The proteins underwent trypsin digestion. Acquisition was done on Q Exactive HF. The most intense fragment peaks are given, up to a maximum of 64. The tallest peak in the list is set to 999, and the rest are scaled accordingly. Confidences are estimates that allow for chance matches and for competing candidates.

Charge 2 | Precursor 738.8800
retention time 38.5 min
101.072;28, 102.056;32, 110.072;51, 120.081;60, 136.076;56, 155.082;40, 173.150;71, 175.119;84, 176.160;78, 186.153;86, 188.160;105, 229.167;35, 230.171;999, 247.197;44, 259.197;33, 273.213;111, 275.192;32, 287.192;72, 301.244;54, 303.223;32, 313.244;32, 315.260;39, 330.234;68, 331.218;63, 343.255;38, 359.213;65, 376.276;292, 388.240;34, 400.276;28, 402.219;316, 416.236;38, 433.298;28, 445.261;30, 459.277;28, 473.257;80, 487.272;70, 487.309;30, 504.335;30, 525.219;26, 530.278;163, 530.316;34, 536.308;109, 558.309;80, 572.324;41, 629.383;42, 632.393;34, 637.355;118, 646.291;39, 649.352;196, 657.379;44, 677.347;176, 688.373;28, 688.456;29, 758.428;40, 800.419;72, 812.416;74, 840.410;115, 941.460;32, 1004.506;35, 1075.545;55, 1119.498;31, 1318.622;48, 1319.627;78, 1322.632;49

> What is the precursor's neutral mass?
1475.745 Da, obtained as 2 × (m/z − 1.00728).

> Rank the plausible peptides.
[TMT6plex]-GDAGFYTC[Carbamidomethyl]K[TMT6plex] (90%)

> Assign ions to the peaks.
230.171 → cleaved tag
402.219 → b2
376.276 → y1
649.352 → a5
677.347 → b5
530.278 → b4
637.355 → y3
840.410 → b6
536.308 → y2
473.257 → b3
812.416 → a6
287.192 → b1
800.419 → y4
120.081 → immonium F
136.076 → immonium Y
1075.545 → y7
1004.506 → y6
259.197 → a1
941.460 → b7
445.261 → a3